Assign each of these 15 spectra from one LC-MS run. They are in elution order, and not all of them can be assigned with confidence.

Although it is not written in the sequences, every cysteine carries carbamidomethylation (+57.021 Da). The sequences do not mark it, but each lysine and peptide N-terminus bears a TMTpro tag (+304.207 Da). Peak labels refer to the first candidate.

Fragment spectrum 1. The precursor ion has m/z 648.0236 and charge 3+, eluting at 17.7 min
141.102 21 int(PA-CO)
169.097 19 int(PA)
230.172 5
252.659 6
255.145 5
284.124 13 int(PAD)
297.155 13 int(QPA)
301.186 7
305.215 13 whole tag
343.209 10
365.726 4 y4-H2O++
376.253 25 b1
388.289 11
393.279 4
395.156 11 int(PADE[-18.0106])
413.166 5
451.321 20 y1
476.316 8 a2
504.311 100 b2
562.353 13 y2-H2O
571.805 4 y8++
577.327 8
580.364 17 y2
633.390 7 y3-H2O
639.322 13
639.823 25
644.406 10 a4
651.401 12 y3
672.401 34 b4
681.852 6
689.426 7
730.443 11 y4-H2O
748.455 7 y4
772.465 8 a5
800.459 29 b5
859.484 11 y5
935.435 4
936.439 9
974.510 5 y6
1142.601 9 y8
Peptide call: AQPAQPADE[-18.0106]PAEK - toss-up; AQPAQPAD[-18.0106]EPAEK - long shot; AQPAQPADEPAE[-18.0106]K - long shot
The fragments leave the site open.

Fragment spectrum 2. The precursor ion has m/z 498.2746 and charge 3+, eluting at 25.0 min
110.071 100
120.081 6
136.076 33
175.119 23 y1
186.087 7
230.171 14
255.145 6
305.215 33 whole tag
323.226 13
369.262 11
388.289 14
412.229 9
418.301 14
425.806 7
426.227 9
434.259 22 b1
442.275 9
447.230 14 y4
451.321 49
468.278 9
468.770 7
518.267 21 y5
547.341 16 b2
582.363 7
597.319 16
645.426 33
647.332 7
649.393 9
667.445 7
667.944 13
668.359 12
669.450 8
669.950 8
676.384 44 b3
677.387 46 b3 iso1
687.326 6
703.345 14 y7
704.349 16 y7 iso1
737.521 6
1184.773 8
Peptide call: ELEIGQAGSQR at M+1 - near certain

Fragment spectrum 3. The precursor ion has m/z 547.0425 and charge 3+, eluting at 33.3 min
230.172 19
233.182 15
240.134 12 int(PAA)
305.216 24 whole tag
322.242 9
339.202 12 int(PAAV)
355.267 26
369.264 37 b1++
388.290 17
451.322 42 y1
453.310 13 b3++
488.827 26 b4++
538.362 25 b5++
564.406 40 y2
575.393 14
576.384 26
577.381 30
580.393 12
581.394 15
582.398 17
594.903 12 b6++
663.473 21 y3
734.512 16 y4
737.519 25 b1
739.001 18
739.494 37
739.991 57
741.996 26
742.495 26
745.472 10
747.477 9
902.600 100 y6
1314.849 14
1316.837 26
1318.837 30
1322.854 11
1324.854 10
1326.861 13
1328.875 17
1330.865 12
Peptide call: KPAAVLK - near certain

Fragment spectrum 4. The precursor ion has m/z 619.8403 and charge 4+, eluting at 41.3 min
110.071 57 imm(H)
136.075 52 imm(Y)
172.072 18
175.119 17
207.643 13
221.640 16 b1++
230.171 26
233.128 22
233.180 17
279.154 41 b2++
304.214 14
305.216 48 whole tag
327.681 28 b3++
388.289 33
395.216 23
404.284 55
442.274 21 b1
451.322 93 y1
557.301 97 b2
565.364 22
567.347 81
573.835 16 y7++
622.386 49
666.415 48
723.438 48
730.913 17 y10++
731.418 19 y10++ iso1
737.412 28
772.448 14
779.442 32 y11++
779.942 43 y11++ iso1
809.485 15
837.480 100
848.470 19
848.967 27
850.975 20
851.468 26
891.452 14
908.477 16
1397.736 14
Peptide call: HDPYTPNSLVMPRPDK at M+1 - very likely

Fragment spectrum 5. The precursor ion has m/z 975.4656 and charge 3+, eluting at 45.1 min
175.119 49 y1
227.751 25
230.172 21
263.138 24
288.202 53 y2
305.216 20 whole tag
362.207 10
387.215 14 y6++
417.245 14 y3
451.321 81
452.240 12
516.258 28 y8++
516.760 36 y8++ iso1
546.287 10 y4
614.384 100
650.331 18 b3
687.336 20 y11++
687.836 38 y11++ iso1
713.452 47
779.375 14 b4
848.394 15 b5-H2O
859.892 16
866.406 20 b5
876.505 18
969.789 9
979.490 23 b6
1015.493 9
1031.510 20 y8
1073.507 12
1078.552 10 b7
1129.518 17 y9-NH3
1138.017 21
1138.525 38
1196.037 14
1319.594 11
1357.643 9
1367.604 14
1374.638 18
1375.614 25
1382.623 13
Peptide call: TEDESLVENNDNIDEEAREELR at M+1 - toss-up; TEDESLVENNDN[+0.9840]IDEEAREELR - long shot; TEDESLVENN[+0.9840]DNIDEEAREELR - long shot; TEDESLVEN[+0.9840]NDNIDEEAREELR - long shot

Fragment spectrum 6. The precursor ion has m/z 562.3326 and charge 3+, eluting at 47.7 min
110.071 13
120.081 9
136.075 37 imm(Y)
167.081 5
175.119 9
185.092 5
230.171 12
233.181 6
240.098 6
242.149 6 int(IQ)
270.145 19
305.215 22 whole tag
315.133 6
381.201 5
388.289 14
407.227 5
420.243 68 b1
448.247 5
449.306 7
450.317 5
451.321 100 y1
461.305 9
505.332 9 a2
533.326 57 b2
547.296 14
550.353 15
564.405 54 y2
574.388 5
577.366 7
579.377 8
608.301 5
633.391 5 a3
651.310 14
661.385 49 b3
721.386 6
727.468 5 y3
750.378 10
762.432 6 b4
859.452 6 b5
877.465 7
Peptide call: DIQTN[-17.0265]VYIK - likely

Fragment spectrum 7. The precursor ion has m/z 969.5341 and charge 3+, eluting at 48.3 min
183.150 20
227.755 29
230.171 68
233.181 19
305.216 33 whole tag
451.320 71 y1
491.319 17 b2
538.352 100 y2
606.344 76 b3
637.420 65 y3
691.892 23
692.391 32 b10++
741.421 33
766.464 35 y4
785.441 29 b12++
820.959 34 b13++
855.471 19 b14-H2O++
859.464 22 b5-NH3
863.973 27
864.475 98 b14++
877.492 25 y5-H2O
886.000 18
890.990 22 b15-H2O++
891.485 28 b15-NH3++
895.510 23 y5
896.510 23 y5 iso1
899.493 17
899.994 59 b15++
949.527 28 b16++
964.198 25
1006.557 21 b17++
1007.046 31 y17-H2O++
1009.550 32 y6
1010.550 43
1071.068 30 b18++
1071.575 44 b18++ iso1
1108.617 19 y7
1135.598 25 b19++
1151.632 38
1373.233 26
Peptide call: SVDNRPQ[+0.9840]APLVSASAVNEEVSK - long shot; SVDN[+0.9840]RPQAPLVSASAVNEEVSK - long shot
The fragments leave the site open.

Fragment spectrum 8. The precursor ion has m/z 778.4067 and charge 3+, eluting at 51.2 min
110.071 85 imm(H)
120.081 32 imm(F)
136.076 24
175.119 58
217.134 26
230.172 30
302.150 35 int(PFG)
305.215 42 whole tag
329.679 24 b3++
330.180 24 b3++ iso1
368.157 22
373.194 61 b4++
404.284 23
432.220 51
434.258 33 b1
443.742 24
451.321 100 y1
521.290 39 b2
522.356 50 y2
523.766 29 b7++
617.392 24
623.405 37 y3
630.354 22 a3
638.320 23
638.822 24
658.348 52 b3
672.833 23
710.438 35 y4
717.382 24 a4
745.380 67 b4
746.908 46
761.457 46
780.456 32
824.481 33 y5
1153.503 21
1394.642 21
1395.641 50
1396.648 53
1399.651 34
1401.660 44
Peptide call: ESHSPFGLDSFNSTAK at M+1 - near certain

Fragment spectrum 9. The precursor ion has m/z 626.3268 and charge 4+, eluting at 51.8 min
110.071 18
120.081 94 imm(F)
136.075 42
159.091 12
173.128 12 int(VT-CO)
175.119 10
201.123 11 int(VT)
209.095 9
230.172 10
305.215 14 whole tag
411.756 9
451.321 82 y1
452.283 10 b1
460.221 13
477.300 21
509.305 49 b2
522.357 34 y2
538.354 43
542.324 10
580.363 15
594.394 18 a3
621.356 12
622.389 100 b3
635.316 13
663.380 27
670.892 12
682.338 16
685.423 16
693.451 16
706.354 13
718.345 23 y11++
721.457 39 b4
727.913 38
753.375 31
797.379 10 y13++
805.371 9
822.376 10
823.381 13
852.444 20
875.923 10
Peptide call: FGIVTSSAGTGTTEDTEAK, carrying a sodium ion in place of a proton (+21.982 Da) at an undetermined site - toss-up

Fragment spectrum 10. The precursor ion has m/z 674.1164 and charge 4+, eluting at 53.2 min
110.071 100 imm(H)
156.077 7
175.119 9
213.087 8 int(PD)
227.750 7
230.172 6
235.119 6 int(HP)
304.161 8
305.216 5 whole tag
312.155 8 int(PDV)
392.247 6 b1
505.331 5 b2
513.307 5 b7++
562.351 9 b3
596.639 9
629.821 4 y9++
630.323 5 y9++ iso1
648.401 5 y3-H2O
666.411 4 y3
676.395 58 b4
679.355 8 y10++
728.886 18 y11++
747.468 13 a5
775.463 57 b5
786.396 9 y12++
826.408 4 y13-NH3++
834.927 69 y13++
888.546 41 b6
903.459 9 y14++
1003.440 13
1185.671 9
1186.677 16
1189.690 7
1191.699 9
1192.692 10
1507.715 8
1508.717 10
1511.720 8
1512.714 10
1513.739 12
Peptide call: SLGNVIHPDVVVNGGQDQSK, carrying a sodium ion in place of a proton (+21.982 Da) at an undetermined site - very likely

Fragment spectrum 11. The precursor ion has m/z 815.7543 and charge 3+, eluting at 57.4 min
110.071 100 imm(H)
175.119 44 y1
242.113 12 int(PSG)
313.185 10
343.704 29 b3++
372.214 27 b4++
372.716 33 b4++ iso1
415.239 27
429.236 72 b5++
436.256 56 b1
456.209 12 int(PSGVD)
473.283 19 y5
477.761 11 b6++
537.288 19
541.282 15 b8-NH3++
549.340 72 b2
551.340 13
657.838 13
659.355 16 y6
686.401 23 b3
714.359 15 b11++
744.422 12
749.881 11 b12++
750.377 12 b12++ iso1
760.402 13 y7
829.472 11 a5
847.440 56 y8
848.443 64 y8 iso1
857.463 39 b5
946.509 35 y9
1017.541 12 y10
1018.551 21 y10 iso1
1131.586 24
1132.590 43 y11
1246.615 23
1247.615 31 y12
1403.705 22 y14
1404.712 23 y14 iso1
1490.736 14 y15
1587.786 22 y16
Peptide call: MIHGNPSGVDN[+0.9840]AVSTWGGALR at M+1 - likely; MIHGNPSGVDNAVSTWGGALR at M+2 - long shot
The 1 Da shift has two readings: isotope or deamidation.

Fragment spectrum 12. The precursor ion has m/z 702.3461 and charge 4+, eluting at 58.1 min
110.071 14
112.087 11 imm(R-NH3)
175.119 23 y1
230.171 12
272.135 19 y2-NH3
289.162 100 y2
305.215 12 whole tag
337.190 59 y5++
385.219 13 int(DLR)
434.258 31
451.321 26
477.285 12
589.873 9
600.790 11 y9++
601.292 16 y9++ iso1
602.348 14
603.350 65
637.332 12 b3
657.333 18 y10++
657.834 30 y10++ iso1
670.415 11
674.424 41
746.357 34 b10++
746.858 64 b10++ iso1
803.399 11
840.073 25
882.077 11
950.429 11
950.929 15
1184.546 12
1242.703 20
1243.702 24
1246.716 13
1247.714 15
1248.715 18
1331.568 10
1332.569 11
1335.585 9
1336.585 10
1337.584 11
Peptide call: SMNLRPEEDDIPWEDLRDNR at M+2 - very likely

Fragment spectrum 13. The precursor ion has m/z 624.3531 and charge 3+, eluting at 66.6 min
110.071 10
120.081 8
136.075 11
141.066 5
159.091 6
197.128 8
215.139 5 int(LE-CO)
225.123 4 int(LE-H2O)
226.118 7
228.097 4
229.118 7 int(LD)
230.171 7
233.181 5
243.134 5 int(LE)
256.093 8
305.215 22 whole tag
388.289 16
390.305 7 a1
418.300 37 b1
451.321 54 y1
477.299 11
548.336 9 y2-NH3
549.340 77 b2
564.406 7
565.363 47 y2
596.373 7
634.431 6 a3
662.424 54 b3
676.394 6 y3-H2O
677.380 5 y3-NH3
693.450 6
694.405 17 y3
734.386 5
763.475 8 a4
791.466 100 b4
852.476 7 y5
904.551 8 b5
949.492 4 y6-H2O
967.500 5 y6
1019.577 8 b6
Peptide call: LMLELDGTENK - near certain

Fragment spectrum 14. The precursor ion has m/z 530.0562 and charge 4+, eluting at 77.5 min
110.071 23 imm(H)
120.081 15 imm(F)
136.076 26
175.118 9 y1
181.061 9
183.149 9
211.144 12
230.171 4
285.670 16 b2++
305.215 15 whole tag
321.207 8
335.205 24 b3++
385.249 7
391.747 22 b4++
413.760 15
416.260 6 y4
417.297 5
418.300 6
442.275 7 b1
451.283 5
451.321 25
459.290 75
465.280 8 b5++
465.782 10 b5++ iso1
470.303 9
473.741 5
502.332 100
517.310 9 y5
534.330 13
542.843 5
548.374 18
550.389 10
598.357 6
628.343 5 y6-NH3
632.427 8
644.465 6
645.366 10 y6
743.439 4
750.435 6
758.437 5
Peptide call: HQVLFIADEIQTGLAR at M+2 - near certain

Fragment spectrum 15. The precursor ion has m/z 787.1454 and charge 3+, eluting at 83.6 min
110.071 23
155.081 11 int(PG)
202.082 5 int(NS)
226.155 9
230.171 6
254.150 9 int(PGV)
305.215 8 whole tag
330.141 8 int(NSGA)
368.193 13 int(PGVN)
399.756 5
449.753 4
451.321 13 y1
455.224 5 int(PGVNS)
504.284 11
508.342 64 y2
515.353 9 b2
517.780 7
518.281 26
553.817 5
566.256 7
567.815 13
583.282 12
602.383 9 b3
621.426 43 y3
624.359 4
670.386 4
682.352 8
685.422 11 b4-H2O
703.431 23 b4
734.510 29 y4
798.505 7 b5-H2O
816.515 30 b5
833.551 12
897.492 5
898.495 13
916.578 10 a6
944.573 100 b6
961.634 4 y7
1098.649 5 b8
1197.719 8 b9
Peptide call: PLSTLQPGVNSGAVILGK - near certain

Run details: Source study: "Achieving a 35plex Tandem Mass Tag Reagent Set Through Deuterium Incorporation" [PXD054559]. The sample originates from Homo sapiens. Conditions of this sample: material: cells. Peptides were generated by digestion with trypsin. Acquired with HCD fragmentation.